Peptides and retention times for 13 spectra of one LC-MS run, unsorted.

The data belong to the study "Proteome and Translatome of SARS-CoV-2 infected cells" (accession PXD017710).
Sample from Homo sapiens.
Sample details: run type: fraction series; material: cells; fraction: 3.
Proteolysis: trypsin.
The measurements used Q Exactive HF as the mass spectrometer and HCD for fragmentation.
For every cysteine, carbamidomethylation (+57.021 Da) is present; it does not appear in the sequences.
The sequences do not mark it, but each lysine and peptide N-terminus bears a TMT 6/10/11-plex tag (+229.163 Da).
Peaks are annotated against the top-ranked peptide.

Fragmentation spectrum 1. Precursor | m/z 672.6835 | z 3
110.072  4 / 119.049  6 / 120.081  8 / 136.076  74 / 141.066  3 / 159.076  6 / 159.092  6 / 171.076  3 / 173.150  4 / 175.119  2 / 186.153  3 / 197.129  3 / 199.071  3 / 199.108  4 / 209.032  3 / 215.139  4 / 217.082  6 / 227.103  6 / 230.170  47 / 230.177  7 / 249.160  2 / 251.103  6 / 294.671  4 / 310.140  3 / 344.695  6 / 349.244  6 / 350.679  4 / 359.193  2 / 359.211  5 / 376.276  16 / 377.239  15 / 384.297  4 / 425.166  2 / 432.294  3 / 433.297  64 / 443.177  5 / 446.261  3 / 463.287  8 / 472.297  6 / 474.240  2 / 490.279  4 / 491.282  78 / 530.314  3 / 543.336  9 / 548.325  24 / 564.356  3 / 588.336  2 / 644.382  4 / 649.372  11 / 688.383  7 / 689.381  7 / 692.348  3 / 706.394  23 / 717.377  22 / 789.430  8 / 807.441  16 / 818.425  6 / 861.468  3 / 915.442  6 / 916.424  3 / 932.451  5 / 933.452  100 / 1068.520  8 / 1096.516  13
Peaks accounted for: 376.28: y1; 433.30: y2; 548.33: y3; 649.37: y4; 706.39: y5; 807.44: y6; 377.24: b1; 491.28: b2; 588.34: b3; 717.38: b4; 818.43: b5; 933.45: b6; 1096.52: b7; 530.31: y3-H2O; 688.38: y5-H2O; 344.70: y5-H2O^2; 789.43: y6-H2O; 915.44: b6-H2O; 916.42: b6-NH3; 349.24: a1; 463.29: a2; 689.38: a4; 1068.52: a7; 141.07: int. TG-H2O; 159.08: int. TG; 197.13: int. LT-H2O; 199.07: int. TD-H2O; 199.11: int. PE-CO; 215.14: int. LT; 217.08: int. TD; 227.10: int. PE; 443.18: int. PETD; 120.08: imm. F; 136.08: imm. Y; 230.17: whole tag
Sequence: FNPETDYLTGTDGK
P(correct): 99%
RT (min): 83.7

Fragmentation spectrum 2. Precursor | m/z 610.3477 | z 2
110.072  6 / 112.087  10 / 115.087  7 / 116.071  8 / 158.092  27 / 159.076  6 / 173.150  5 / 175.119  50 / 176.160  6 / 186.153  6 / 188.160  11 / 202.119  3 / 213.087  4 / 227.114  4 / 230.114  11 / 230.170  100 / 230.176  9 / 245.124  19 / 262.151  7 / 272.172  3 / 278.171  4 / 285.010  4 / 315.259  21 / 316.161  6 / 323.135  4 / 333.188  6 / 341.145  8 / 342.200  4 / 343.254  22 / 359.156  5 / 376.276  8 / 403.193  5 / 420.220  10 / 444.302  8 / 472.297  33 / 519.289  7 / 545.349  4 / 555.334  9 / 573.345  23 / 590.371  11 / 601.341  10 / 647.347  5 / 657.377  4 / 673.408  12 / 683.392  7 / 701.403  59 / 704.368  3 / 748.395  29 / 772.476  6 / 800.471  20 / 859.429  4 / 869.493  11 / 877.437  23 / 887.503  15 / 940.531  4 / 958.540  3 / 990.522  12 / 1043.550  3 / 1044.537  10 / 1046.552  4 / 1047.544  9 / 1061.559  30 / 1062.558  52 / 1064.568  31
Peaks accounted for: 175.12: y1; 262.15: y2; 333.19: y3; 420.22: y4; 519.29: y5; 647.35: y6; 748.40: y7; 877.44: y8; 343.25: b1; 472.30: b2; 573.35: b3; 701.40: b4; 800.47: b5; 887.50: b6; 958.54: b7; 158.09: y1-NH3; 245.12: y2-NH3; 316.16: y3-NH3; 403.19: y4-NH3; 859.43: y8-H2O; 555.33: b3-H2O; 683.39: b4-H2O; 869.49: b6-H2O; 940.53: b7-H2O; 315.26: a1; 444.30: a2; 545.35: a3; 673.41: a4; 772.48: a5; 601.34: precursor-H2O^2; 159.08: int. SA; 202.12: int. TQ-CO; 230.11: int. TQ; 341.15: int. ETQ-H2O; 359.16: int. ETQ; 112.09: imm. R-NH3; 230.17: whole tag
Sequence: LETQVSASR
P(correct): 99%
RT (min): 25.2

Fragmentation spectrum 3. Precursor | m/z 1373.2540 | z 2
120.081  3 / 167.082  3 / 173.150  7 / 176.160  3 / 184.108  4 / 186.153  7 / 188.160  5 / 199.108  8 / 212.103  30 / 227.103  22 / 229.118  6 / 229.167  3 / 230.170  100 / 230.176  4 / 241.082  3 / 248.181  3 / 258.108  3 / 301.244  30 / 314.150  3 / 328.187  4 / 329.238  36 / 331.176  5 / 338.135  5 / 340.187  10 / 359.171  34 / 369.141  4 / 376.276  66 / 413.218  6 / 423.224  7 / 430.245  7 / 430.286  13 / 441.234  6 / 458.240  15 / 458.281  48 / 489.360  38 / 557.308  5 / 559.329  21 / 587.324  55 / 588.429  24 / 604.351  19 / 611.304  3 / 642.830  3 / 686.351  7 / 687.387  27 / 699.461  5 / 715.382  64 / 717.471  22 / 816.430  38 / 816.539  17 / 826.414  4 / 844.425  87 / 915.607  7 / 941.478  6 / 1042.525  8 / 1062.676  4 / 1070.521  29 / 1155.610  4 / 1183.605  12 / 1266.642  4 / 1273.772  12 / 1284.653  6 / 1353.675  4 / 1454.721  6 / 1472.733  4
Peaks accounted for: 376.28: y1; 489.36: y2; 588.43: y3; 717.47: y4; 816.54: y5; 915.61: y6; 1062.68: y7; 1273.77: y9; 329.24: b1; 458.28: b2; 587.32: b3; 715.38: b4; 844.43: b5; 941.48: b6; 1070.52: b7; 1183.61: b8; 1284.65: b9; 1472.73: b11; 699.46: y4-H2O; 826.41: b5-H2O; 1266.64: b9-H2O; 1353.68: b10-H2O; 1454.72: b11-H2O; 301.24: a1; 430.29: a2; 559.33: a3; 687.39: a4; 816.43: a5; 1042.53: a7; 1155.61: a8; 184.11: int. PN-CO; 199.11: int. TP; 212.10: int. PN; 227.10: int. EP; 229.12: int. VE; 258.11: int. EQ; 328.19: int. VVE; 340.19: int. PEL; 359.17: int. PNF; 441.23: int. PELT; 458.24: int. PNFV; 557.31: int. PNFVV; 686.35: int. PNFVVE; 120.08: imm. F; 230.17: whole tag
Sequence: VEEQEPELTSTPNFVVEVIK
P(correct): 99%
RT (min): 126.1

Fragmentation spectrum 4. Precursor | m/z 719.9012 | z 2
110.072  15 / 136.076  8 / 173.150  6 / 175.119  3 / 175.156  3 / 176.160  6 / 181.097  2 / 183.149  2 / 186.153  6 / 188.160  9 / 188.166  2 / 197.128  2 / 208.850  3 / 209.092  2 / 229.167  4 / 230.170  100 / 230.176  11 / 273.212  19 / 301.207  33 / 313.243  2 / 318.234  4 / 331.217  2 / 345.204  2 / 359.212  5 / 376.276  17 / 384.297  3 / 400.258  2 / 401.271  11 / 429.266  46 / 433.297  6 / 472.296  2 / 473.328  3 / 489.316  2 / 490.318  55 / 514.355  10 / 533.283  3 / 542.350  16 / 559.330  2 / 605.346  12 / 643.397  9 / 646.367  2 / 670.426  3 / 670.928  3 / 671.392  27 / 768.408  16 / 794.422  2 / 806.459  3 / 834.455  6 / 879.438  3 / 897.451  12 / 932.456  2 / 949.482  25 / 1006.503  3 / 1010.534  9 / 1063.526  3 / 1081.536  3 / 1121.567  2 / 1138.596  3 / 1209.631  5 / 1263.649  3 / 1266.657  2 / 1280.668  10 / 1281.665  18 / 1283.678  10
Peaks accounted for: 376.28: y1; 433.30: y2; 490.32: y3; 605.35: y4; 768.41: y5; 897.45: y6; 1010.53: y7; 1138.60: y8; 301.21: b1; 429.27: b2; 542.35: b3; 671.39: b4; 834.46: b5; 949.48: b6; 1006.50: b7; 1063.53: b8; 879.44: y6-H2O; 1121.57: y8-NH3; 932.46: b6-NH3; 273.21: a1; 401.27: a2; 514.36: a3; 643.40: a4; 806.46: a5; 136.08: imm. Y; 230.17: whole tag
Sequence: AQLEYDGGK
P(correct): 99%
RT (min): 42.0

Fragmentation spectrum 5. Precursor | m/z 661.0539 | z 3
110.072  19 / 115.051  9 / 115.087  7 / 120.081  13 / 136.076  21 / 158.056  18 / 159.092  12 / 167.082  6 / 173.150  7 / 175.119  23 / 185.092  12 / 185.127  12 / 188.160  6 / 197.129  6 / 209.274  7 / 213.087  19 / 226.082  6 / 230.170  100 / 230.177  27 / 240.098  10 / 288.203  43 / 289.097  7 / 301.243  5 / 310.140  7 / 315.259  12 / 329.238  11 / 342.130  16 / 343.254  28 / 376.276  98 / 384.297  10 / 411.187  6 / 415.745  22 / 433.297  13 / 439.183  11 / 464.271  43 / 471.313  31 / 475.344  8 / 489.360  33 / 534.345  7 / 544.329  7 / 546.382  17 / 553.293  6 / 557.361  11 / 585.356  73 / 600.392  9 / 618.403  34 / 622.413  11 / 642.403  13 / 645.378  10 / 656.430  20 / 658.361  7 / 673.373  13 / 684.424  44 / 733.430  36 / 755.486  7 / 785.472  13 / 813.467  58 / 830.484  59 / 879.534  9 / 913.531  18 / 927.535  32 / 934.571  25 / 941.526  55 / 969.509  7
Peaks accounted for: 376.28: y1; 489.36: y2; 618.40: y3; 733.43: y4; 830.48: y5; 415.75: y5^2; 927.54: y6; 464.27: y6^2; 343.25: b1; 471.31: b2; 585.36: b3; 684.42: b4; 813.47: b5; 941.53: b6; 600.39: y3-H2O; 315.26: a1; 557.36: a3; 656.43: a4; 785.47: a5; 913.53: a6; 185.09: int. PD-CO; 213.09: int. PD; 310.14: int. PPD; 342.13: int. PDE; 439.18: int. PPDE; 230.17: whole tag
Sequence: LQNVEQLPPDEIK
P(correct): 99%
RT (min): 85.0

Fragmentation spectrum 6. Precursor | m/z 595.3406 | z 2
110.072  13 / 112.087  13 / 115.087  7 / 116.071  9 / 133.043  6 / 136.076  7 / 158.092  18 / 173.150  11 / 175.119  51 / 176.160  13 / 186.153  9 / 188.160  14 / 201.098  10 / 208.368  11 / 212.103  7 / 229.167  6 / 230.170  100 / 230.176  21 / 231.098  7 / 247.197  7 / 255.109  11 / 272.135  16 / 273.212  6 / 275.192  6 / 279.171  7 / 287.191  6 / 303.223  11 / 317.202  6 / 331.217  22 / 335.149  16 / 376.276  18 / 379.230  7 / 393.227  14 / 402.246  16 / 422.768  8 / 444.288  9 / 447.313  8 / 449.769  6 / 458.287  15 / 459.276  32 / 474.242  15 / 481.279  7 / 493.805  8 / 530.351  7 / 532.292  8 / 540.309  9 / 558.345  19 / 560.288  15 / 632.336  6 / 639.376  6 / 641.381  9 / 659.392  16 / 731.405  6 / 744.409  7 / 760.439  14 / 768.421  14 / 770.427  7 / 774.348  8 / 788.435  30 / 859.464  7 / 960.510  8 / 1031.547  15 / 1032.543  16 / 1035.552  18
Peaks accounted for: 175.12: y1; 402.25: y3; 632.34: y5; 731.41: y6; 859.46: y7; 331.22: b1; 459.28: b2; 558.35: b3; 659.39: b4; 788.44: b5; 158.09: y1-NH3; 272.14: y2-NH3; 641.38: b4-H2O; 770.43: b5-H2O; 303.22: a1; 530.35: a3; 760.44: a5; 112.09: imm. R-NH3; 230.17: whole tag
Sequence: TQVTELNR
P(correct): 99%
RT (min): 22.5

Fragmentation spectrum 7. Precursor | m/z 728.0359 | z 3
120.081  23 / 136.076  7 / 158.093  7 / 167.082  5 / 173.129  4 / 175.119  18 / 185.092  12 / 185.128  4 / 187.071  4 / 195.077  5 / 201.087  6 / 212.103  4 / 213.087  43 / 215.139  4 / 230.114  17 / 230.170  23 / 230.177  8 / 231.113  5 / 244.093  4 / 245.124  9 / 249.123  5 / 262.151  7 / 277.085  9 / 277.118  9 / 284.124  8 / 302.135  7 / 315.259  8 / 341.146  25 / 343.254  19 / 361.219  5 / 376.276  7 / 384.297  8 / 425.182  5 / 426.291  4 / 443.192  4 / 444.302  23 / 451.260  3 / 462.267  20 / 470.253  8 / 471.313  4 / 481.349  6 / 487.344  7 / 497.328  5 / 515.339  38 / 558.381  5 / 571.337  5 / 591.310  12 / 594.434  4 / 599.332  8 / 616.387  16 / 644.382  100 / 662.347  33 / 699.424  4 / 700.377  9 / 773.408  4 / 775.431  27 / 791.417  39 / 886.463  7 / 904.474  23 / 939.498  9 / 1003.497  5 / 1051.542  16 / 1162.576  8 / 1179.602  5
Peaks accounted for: 175.12: y1; 262.15: y2; 361.22: y3; 462.27: y4; 591.31: y5; 662.35: y6; 775.43: y7; 904.47: y8; 1051.54: y9; 1179.60: y10; 343.25: b1; 444.30: b2; 515.34: b3; 644.38: b4; 791.42: b5; 1003.50: b7; 158.09: y1-NH3; 245.12: y2-NH3; 886.46: y8-H2O; 1162.58: y10-NH3; 426.29: b2-H2O; 497.33: b3-H2O; 773.41: b5-H2O; 939.50: b7-CH4SO; 315.26: a1; 487.34: a3; 616.39: a4; 185.09: int. PD-CO; 185.13: int. IA; 201.09: int. AE; 213.09: int. PD; 244.09: int. DQ; 249.12: int. FE-CO; 277.09: int. EM[+15.9949]; 277.12: int. FE; 284.12: int. TAE-H2O; 302.14: int. TAE; 341.15: int. PDQ; 120.08: imm. F; 230.17: whole tag
Sequence: LTAEM[+15.9949]PDQFEIAETVSR
P(correct): 99%
RT (min): 91.2

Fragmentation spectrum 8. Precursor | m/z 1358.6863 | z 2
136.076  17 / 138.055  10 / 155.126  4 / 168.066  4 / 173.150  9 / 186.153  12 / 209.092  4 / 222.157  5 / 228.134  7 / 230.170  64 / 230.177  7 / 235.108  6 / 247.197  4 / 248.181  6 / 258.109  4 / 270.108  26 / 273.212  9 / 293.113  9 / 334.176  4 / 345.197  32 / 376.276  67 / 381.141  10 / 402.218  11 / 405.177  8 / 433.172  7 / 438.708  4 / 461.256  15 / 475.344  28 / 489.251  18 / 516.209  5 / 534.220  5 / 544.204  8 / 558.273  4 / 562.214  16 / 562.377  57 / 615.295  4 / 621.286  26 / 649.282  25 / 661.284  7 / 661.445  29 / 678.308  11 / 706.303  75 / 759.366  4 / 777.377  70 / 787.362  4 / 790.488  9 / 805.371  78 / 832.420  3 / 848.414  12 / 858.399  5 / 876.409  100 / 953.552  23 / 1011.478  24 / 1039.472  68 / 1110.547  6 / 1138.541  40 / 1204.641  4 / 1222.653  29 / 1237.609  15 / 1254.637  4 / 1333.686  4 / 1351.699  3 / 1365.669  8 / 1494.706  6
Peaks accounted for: 376.28: y1; 475.34: y2; 562.38: y3; 661.45: y4; 790.49: y5; 953.55: y6; 1222.65: y9; 1351.70: y10; 345.20: b1; 402.22: b2; 489.25: b3; 649.28: b4; 706.30: b5; 805.37: b6; 876.41: b7; 1039.47: b8; 1138.54: b9; 1237.61: b10; 1365.67: b11; 1494.71: b12; 1204.64: y9-H2O; 1333.69: y10-H2O; 787.36: b6-H2O; 858.40: b7-H2O; 461.26: a3; 621.29: a4; 678.31: a5; 777.38: a6; 848.41: a7; 1011.48: a8; 1110.55: a9; 228.13: int. VQ; 235.11: int. AY; 258.11: int. QE; 270.11: int. PGD; 293.11: int. YE; 334.18: int. VAY; 433.17: int. PGDY; 562.21: int. PGDYE; 661.28: int. PGDYEV; 136.08: imm. Y; 230.17: whole tag
Sequence: DGSCGVAYVVQEPGDYEVSVK
P(correct): 99%
RT (min): 91.7

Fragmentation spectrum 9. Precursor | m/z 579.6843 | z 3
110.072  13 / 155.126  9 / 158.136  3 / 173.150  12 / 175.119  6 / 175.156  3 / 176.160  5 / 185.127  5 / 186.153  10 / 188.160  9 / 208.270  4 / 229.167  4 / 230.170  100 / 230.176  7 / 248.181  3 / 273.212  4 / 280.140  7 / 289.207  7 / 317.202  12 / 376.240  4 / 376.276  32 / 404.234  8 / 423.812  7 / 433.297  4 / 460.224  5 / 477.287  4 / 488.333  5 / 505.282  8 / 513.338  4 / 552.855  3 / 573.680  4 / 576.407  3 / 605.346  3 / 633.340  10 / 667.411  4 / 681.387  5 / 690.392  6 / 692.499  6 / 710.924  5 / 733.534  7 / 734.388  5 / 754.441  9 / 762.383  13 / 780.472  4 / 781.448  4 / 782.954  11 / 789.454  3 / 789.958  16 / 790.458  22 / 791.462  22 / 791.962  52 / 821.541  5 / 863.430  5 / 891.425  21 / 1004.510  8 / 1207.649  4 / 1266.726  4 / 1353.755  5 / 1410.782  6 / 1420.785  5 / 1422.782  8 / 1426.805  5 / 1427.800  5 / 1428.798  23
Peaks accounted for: 376.28: y1; 733.53: y2; 423.81: y3^2; 488.33: y4^2; 552.86: y5^2; 667.41: y7^2; 710.92: y8^2; 317.20: b1; 404.23: b2; 505.28: b3; 633.34: b4; 762.38: b5; 891.43: b6; 1004.51: b7; 681.39: b8^2; 289.21: a1; 376.24: a2; 477.29: a3; 605.35: a4; 734.39: a5; 863.43: a6; 573.68: precursor-H2O^3; 230.17: whole tag
Sequence: SSTQEEIKK
P(correct): 99%
RT (min): 24.1

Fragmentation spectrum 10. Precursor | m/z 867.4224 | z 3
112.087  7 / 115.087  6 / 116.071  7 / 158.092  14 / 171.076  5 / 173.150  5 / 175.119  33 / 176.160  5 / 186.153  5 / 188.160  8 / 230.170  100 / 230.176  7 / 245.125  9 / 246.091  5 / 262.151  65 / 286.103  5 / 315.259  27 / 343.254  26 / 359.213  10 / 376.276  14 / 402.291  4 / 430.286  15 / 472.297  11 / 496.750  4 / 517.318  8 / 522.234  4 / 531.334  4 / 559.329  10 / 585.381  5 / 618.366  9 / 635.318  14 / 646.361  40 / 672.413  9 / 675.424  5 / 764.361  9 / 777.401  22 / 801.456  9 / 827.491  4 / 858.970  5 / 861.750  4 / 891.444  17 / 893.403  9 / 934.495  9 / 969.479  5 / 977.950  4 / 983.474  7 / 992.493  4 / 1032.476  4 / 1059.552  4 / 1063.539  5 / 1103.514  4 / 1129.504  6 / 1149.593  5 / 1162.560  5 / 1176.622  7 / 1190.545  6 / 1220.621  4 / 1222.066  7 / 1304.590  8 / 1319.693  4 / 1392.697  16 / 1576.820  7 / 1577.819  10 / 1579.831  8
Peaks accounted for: 175.12: y1; 262.15: y2; 522.23: y4; 635.32: y5; 764.36: y6; 893.40: y7; 977.95: y17^2; 1129.50: y20^2; 343.25: b1; 430.29: b2; 517.32: b3; 646.36: b4; 777.40: b5; 891.44: b6; 992.49: b7; 983.47: b16^2; 158.09: y1-NH3; 245.13: y2-NH3; 1032.48: y8-NH3; 1103.51: y9-NH3; 1190.55: y10-NH3; 1304.59: y11-NH3; 1162.56: b9-H2O; 315.26: a1; 402.29: a2; 618.37: a4; 861.75: precursor-NH3^3; 246.09: int. MN; 112.09: imm. R-NH3; 230.17: whole tag
Sequence: LSSEMNTSTVNSAREELMESR
P(correct): 99%
RT (min): 78.2

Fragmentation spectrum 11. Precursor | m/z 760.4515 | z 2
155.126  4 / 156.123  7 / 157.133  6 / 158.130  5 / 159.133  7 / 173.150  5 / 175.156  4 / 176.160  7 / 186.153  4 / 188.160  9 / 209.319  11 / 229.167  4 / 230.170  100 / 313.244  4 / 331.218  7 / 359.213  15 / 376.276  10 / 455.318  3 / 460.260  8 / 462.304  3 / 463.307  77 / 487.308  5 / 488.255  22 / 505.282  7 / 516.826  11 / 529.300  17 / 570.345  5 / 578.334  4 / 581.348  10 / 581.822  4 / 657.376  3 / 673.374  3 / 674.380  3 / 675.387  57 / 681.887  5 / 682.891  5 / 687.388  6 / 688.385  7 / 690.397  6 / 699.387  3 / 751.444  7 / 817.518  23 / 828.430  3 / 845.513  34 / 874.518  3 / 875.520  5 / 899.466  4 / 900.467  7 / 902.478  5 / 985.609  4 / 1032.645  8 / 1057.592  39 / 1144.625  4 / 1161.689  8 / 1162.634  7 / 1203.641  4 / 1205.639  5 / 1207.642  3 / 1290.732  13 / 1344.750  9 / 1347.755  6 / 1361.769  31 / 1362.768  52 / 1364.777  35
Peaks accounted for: 376.28: y1; 463.31: y2; 578.33: y3; 675.39: y4; 1032.65: y5; 516.83: y5^2; 1161.69: y6; 581.35: y6^2; 359.21: b1; 488.26: b2; 845.51: b3; 1057.59: b5; 529.30: b5^2; 1144.63: b6; 657.38: y4-H2O; 331.22: a1; 460.26: a2; 817.52: a3; 751.44: precursor-H2O^2; 455.32: int. KP; 487.31: int. EK; 570.35: int. KPD; 699.39: int. EKPD; 230.17: whole tag
Sequence: EEKPDSK
P(correct): 99%
RT (min): 16.2

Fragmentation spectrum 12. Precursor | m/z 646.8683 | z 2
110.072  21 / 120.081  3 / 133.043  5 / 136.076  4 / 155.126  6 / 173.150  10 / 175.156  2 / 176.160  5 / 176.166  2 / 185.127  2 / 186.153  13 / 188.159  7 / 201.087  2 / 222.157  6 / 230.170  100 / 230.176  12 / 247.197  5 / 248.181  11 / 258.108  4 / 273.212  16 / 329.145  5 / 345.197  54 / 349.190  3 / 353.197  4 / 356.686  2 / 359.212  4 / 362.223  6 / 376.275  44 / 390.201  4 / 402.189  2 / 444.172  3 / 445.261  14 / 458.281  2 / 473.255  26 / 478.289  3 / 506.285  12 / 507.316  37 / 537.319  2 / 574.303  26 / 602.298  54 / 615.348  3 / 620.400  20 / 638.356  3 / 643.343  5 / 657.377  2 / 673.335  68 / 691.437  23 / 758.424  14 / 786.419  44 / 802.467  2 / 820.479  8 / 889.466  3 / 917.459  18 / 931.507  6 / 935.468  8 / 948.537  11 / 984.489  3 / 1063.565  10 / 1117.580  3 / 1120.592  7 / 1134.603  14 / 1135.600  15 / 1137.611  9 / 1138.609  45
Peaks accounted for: 376.28: y1; 507.32: y2; 620.40: y3; 691.44: y4; 820.48: y5; 948.54: y6; 345.20: b1; 473.26: b2; 602.30: b3; 673.34: b4; 786.42: b5; 917.46: b6; 802.47: y5-H2O; 931.51: y6-NH3; 445.26: a2; 574.30: a3; 758.42: a5; 889.47: a6; 638.36: precursor-NH3^2; 185.13: int. AL; 201.09: int. EA; 258.11: int. QE; 329.15: int. QEA; 230.17: whole tag
Sequence: DQEALMK
P(correct): 99%
RT (min): 40.6

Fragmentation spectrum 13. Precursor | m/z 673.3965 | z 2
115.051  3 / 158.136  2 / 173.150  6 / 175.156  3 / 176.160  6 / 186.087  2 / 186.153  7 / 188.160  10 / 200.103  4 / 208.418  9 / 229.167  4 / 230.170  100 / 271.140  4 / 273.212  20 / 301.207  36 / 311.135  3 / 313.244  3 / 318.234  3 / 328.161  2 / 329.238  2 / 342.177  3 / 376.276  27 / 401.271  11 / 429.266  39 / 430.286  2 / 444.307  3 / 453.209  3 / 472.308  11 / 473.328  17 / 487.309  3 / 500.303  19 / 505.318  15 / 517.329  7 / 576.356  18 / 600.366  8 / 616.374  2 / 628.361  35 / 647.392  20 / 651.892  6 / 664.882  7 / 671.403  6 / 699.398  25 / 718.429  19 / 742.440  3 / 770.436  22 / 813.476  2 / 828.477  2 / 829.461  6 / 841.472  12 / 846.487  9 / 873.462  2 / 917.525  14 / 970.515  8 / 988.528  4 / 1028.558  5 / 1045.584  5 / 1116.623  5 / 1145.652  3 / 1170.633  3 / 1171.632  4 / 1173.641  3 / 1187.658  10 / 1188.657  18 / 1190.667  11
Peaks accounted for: 376.28: y1; 505.32: y2; 576.36: y3; 647.39: y4; 718.43: y5; 846.49: y6; 917.53: y7; 1045.58: y8; 301.21: b1; 429.27: b2; 500.30: b3; 628.36: b4; 699.40: b5; 770.44: b6; 841.47: b7; 970.52: b8; 487.31: y2-H2O; 828.48: y6-H2O; 829.46: y6-NH3; 1028.56: y8-NH3; 273.21: a1; 401.27: a2; 472.31: a3; 600.37: a4; 671.40: a5; 742.44: a6; 813.48: a7; 664.88: precursor-NH3^2; 200.10: int. QA; 271.14: int. AQA; 328.16: int. QAQ; 342.18: int. AQAA; 230.17: whole tag
Sequence: AQAQAAAEK
P(correct): 99%
RT (min): 16.2